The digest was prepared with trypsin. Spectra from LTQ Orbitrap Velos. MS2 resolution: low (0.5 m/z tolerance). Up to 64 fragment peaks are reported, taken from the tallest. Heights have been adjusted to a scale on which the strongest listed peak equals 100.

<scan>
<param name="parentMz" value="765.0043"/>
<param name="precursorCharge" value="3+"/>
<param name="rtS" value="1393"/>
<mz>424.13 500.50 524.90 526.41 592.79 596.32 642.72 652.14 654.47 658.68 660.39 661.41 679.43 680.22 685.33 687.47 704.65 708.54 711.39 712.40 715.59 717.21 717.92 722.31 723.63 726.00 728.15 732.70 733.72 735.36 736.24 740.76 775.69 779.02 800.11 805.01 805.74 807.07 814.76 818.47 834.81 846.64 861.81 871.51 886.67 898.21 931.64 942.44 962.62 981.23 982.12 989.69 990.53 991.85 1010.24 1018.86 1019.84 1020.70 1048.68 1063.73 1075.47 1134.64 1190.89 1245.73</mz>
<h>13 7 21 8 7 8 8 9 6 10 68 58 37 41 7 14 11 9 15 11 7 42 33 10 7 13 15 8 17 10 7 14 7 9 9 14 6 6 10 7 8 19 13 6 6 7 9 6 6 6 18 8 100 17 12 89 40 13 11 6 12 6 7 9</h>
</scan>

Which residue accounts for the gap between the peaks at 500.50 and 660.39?
The residue mass of cysteine (C) with carbamidomethylation is 160.03, which matches the gap of 159.89.

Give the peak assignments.
500.50 (y5) | 660.39 (y6 +C(cam)) | 846.64 (y8 +AD) | 524.90 (y10 2+ +SD) | 805.01 (y14 2+) | 861.81 (y15 2+ +L) | 1018.86 (y18 2+ +GPC(cam)) | 679.43 (y18 3+) | 1075.47 (y19 2+ +L) | 717.21 (y19 3+) | 685.33 (b7) | 1245.73 (b11) | 1010.24 (b19 2+) | 942.44 (a9)

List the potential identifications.
GSLGPC(cam)LERC(cam)DSDADC(cam)PGAKK
Confidence: secure

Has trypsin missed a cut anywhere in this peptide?
The enzyme failed to cut after R9 and K20, giving a count of 2.